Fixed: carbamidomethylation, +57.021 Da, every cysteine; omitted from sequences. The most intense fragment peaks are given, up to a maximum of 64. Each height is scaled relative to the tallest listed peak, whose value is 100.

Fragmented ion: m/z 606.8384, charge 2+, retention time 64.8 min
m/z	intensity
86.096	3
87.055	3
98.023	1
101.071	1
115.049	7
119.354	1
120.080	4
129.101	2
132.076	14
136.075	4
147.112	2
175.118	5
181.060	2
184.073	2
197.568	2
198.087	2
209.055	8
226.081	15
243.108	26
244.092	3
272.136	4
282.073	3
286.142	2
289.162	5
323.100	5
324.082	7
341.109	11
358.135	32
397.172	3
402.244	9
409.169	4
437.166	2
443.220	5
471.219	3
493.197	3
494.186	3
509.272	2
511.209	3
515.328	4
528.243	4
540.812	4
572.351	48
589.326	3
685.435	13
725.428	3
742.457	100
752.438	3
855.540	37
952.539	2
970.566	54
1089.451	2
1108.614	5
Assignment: NQDIGIGLINR
Posterior probability: 0.99
Next best: none found
PTMs: none; Neutral mass: 1211.662 Da
Peaks accounted for:
86.096	3	immonium L/I
87.055	3	a1
98.023	1	?
101.071	1	immonium Q
115.049	7	?
119.354	1	?
120.080	4	?
129.101	2	?
132.076	14	?
136.075	4	?
147.112	2	?
175.118	5	y1
181.060	2	?
184.073	2	?
197.568	2	?
198.087	2	?
209.055	8	?
226.081	15	b2-NH3
243.108	26	b2
244.092	3	int. QD
272.136	4	y2-NH3
282.073	3	?
286.142	2	?
289.162	5	y2
323.100	5	?
324.082	7	?
341.109	11	b3-NH3
358.135	32	b3
397.172	3	?
402.244	9	y3
409.169	4	?
437.166	2	?
443.220	5	?
471.219	3	b4
493.197	3	?
494.186	3	?
509.272	2	?
511.209	3	b5-NH3
515.328	4	y4
528.243	4	b5
540.812	4	y10-H2O²⁺
572.351	48	y5
589.326	3	?
685.435	13	y6
725.428	3	y7-NH3
742.457	100	y7
752.438	3	?
855.540	37	y8
952.539	2	?
970.566	54	y9
1089.451	2	?
1108.614	5	?

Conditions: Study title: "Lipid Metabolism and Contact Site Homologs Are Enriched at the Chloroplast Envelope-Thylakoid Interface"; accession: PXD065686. Taxon: Lathyrus oleraceus. The sample: material: chloroplast membrane fraction; extract: sucrose gradient membrane fraction, in-gel tryptic digest. enzyme=trypsin. Run on Orbitrap Eclipse.